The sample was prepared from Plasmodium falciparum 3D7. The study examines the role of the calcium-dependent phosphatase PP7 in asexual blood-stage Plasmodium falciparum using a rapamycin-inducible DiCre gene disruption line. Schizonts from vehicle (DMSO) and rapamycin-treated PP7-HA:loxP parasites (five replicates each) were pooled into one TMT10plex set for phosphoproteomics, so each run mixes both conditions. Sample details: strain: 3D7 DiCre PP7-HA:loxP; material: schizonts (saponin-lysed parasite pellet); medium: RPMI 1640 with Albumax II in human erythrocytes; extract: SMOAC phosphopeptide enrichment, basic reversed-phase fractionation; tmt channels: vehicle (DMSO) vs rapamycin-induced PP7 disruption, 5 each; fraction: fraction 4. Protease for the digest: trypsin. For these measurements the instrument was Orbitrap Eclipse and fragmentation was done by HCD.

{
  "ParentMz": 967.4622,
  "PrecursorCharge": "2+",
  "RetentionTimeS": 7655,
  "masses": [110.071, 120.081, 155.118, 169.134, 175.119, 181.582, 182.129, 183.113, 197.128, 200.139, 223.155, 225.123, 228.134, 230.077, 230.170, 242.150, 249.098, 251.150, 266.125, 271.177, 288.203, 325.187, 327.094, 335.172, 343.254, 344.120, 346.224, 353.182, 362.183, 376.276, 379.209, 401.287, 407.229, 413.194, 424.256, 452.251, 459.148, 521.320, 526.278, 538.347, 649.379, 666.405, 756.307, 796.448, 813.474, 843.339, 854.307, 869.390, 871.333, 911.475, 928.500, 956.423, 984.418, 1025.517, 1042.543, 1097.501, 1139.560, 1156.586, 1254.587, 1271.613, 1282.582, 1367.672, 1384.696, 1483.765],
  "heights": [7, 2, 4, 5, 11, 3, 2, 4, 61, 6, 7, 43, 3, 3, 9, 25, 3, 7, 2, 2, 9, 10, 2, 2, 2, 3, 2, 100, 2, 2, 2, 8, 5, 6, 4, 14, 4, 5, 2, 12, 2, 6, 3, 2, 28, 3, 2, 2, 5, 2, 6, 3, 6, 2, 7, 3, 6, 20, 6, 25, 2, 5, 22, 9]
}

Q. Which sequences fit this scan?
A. [Acetyl]-S[Phospho]LQVIDNNDFQHILR (confident)

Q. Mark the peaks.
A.
110.071: imm(H)
120.081: imm(F)
175.119: y1
200.139: internal-QV-CO
223.155: internal-HI-CO
225.123: b2-H3PO4
228.134: internal-QV
230.077: internal-DN
242.150: internal-LQ
251.150: internal-HI
266.125: internal-QH
271.177: y2-NH3
288.203: y2
344.120: internal-DNN
353.182: b3-H3PO4
379.209: internal-QHI
401.287: y3
413.194: internal-FQH
452.251: b4-H3PO4
459.148: internal-DNND
521.320: y4-NH3
526.278: internal-FQHI
538.347: y4
649.379: y5-NH3
666.405: y5
796.448: y6-NH3
813.474: y6
911.475: y7-NH3
928.500: y7
1025.517: y8-NH3
1042.543: y8
1139.560: y9-NH3
1156.586: y9
1254.587: y10-NH3
1271.613: y10
1367.672: y11-NH3
1384.696: y11
1483.765: y12

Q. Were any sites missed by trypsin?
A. No missed cleavages.

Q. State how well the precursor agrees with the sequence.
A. The m/z calculates to 967.4620, so the error is +0.2 ppm.